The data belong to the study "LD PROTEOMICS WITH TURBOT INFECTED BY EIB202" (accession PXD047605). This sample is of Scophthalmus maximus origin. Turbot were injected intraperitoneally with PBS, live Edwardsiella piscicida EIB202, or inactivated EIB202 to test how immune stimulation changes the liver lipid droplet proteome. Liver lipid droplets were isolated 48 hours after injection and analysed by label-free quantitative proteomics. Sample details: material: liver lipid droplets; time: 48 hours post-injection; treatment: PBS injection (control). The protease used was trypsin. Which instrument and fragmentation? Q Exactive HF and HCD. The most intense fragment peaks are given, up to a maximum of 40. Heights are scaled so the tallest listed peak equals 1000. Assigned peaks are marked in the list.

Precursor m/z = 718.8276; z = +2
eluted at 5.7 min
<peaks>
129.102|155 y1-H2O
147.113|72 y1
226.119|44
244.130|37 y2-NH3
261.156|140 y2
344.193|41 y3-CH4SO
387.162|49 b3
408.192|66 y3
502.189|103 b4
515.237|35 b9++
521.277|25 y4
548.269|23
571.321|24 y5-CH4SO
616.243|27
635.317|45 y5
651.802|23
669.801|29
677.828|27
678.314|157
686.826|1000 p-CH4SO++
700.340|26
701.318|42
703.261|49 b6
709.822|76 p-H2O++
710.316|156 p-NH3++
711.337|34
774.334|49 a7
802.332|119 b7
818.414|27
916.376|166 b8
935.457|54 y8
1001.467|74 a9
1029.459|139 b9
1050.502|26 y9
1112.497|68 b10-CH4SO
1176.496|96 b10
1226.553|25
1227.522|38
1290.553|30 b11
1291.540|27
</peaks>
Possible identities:
1. RDDDNSVNLM[Oxidation]NK	0.99
Elemental formula: C55H93N19O24S
Calculated monoisotopic mass: 1435.6362 Da
Matched intensity: 84%
Bond coverage: 8 of 11
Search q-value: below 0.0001